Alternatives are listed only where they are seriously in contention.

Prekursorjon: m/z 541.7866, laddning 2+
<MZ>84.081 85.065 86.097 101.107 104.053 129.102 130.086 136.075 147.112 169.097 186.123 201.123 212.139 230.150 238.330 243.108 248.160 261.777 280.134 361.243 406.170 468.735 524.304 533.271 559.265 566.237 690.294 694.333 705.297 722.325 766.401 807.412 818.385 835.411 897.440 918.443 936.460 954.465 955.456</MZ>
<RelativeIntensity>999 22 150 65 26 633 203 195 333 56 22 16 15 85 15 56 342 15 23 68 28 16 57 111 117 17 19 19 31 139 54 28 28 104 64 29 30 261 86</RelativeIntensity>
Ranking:
#1 KGMNQYLTK (confidence 0.99)
Modifications: none
Theoretical neutral mass: 1081.5590 Da
Mass error: -0.3 ppm
Bond coverage: 7 of 8
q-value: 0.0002
Precursor neutral mass: 1081.559 Da
Annotation: 84.081 imm(K-NH3) | 86.097 imm(L/I) | 101.107 a1 | 104.053 imm(M) | 129.102 y1-H2O | 130.086 y1-NH3 | 136.075 imm(Y) | 147.112 y1 | 169.097 b2-NH3 | 186.123 b2 | 230.150 y2-H2O | 243.108 internal-NQ | 248.160 y2 | 280.134 b5++ | 361.243 y3 | 406.170 internal-NQY | 468.735 b8++ | 524.304 y4 | 533.271 precursor-NH3++ | 559.265 b5 | 694.333 a6 | 705.297 b6-NH3 | 722.325 b6 | 766.401 y6 | 807.412 a7 | 818.385 b7-NH3 | 835.411 b7 | 897.440 y7 | 918.443 b8-H2O | 936.460 b8 | 954.465 y8

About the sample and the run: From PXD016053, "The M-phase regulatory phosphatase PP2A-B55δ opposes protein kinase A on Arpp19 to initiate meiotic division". The origin of the sample is Xenopus laevis. Proteolysis: trypsin. Acquisition was done on Q Exactive Plus.